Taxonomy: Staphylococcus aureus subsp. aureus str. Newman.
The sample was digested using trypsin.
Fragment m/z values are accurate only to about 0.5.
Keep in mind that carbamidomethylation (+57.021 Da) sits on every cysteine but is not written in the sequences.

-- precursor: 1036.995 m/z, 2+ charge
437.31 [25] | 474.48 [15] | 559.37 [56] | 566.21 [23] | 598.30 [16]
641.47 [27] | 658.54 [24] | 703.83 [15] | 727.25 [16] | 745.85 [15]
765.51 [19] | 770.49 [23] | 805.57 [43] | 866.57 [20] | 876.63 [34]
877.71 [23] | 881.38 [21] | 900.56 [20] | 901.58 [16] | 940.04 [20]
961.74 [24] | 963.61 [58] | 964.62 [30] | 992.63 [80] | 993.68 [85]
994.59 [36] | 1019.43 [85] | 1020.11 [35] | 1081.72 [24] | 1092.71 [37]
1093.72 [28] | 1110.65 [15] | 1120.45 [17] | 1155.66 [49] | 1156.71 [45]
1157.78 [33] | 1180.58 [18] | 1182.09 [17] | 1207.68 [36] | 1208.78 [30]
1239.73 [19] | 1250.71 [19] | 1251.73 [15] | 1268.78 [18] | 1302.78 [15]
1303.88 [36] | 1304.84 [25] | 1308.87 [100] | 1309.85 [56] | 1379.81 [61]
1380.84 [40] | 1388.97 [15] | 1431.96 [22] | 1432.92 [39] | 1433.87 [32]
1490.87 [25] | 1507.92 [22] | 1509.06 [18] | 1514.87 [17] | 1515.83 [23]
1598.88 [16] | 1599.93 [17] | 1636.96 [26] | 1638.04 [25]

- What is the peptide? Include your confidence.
  CYLEQATDESAFVGELIK
Assignment confidence: 99%
Alternatives: -

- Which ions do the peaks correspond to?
  437.31 (b3), 559.37 (y5), 566.21 (b4), 641.47 (y6-17), 658.54 (y6), 765.51 (b6), 805.57 (y7), 866.57 (b7 or y16-18(2+)), 876.63 (y8), 877.71 (y8 13C), 963.61 (y9), 964.62 (y9 13C), 1092.71 (y10), 1093.72 (y10 13C), 1110.65 (b9), 1180.58 (b10-17), 1207.68 (y11), 1208.78 (y11 13C), 1308.87 (y12), 1309.85 (y12 13C), 1379.81 (y13), 1380.84 (y13 13C), 1490.87 (y14-17), 1507.92 (y14), 1509.06 (y14 13C), 1514.87 (b13), 1636.96 (y15), 1638.04 (y15 13C)

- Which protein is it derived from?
  2-succinyl-5-enolpyruvyl-6-hydroxy-3-cyclohexene-1-carboxylate synthase (menD, A6QFQ3), residues 360 to 377.

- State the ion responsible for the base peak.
  It is y12 at m/z 1308.87: the last 12 residues (TDESAFVGELIK), charge 1+.

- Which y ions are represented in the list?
  y5, y6, y7, y8, y9, y10, y11, y12, y13, y14 and y15.